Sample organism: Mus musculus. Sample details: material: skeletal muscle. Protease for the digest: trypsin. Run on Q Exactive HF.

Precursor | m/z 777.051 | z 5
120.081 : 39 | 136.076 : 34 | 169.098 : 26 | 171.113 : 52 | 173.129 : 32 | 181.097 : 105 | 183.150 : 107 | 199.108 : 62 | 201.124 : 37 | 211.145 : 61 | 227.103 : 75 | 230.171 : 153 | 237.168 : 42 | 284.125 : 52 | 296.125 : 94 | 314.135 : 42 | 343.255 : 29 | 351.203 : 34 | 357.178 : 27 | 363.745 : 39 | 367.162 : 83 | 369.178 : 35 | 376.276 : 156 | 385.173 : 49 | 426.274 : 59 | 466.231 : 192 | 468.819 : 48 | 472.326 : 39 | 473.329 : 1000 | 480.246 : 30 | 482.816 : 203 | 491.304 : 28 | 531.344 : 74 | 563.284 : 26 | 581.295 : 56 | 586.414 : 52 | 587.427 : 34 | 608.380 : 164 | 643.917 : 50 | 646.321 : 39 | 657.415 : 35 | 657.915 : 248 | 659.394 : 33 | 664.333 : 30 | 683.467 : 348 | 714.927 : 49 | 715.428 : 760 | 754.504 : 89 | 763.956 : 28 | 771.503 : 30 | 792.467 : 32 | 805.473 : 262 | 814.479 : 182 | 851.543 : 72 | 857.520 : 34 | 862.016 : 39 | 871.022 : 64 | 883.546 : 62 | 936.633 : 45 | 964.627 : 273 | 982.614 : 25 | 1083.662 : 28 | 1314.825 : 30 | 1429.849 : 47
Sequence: (tmt)-K(tmt)YTLPPGVDPTLVSSSLSPEGTLTVEAPLPK(tmt)
Certainty: 0.99
Mods: a TMT 6/10/11-plex tag on the N-terminus, a TMT 6/10/11-plex tag on K1 and a TMT 6/10/11-plex tag on K31
Chemical formula: C169[13C]12H297N36[15N]3O53
Share of listed intensity explained: 88%
Cleavages seen: 18 of 30
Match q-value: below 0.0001
Annotated peaks: {"Imm-Y": 136.076, "int AP": 169.098, "int PT-28": 171.113, "int SL-28": 173.129, "int PT-18": 181.097, "int LP-28": 183.150, "int PT": 199.108, "int SL": 201.124, "int LP": 211.145, "int PE": 227.103, "cleaved tag": 230.171, "y2(2+)": 237.168, "int PEG": 284.125, "int DPT-18": 296.125, "int DPT": 314.135, "int PPGV": 351.203, "int PGVD": 369.178, "y1": 376.276, "int PEGT": 385.173, "b3(2+)": 426.274, "int PPGVD": 466.231, "y2": 473.329, "b4(2+)": 482.816, "b5(2+)": 531.344, "int PPGVDP": 563.284, "y3": 586.414, "b1": 587.427, "b7(2+)": 608.380, "b8(2+)": 657.915, "y4": 683.467, "b9(2+)": 715.428, "y5": 754.504, "b10(2+)": 763.956, "b11-18(2+)": 805.473, "b11(2+)": 814.479, "b3": 851.543, "b12-18(2+)": 862.016, "b12(2+)": 871.022, "y6": 883.546, "a4": 936.633, "b4": 964.627, "y7": 982.614, "y8": 1083.662, "b8": 1314.825, "b9": 1429.849}